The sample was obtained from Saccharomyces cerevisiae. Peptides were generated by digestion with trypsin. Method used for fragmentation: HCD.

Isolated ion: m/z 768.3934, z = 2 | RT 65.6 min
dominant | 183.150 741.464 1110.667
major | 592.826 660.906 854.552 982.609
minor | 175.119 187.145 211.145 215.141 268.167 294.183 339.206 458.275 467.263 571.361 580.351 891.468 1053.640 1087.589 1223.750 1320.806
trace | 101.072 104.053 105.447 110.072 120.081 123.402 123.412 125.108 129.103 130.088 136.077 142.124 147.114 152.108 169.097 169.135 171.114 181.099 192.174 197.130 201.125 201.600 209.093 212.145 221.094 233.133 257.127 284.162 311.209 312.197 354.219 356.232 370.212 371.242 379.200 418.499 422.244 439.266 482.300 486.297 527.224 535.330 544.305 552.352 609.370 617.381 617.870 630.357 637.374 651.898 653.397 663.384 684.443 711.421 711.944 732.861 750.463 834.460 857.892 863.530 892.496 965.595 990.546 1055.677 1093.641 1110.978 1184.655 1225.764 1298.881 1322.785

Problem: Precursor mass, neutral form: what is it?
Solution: The neutral mass is 1534.772 Da, from (m/z − 1.00728) × 2.

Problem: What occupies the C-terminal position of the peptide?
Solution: R = arginine.

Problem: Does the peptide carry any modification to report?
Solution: No, nothing to report.

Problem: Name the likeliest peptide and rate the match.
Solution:
  YGMPPVGGFGLGIDR (confidence 99%)

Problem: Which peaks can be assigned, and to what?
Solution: 104.053 = Imm-M; 120.081 = Imm-F; 136.077 = Imm-Y; 175.119 = y1; 221.094 = b2; 544.305 = y11++; 592.826 = y12++; 630.357 = y6; 834.460 = y8; 891.468 = y9; 990.546 = y10; 1087.589 = y11; 1184.655 = y12
Likely co-fragmented peptide: LTPIGAQLGIISPVR/2 at m/z 767.97, with 215.141 = b2; 371.242 = y3; 458.275 = y4; 482.300 = b5; 571.361 = y5; 684.443 = y6; 741.464 = y7; 854.552 = y8; 982.609 = y9; 1053.640 = y10; 1110.667 = y11; 1223.750 = y12; 1320.806 = y13